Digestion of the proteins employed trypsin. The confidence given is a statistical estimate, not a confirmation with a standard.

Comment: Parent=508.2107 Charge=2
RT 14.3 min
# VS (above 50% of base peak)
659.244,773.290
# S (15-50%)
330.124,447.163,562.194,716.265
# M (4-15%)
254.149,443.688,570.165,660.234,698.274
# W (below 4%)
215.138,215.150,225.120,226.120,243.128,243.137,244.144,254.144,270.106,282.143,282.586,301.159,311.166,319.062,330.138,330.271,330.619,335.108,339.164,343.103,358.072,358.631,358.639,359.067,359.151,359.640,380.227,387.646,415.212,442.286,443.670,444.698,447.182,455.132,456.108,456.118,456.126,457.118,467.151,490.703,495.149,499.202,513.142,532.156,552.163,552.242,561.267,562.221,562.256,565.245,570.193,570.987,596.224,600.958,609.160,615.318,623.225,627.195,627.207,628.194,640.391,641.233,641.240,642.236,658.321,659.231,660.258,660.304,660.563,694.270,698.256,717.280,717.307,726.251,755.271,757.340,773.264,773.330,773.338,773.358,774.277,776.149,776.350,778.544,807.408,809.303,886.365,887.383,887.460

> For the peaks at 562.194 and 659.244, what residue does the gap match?
The step is 97.050; proline (P) has residue mass 97.053 and matches it.

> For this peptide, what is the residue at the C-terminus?
K, lysine.

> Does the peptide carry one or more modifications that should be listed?
The answer is yes: phosphorylation on Y7.

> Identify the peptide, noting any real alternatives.
ELGGPDY(ph)GK
Estimated probability: 0.99

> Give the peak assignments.
447.163  y3
562.194  y4
659.244  y5
330.124  y5(2+)
716.265  y6
358.639  y6(2+)
773.290  y7
886.365  y8
443.688  y8(2+)
243.137  b2
641.233  y5-H2O
698.256  y6-H2O
755.271  y7-H2O
225.120  b2-H2O
282.143  b3-H2O
339.164  b4-H2O
215.138  a2
499.202  precursor-H2O(2+)
270.106  int GPD
359.067  int DY(ph)
456.118  int PDY(ph)
513.142  int GPDY(ph)

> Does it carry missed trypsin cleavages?
Zero.

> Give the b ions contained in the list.
b2.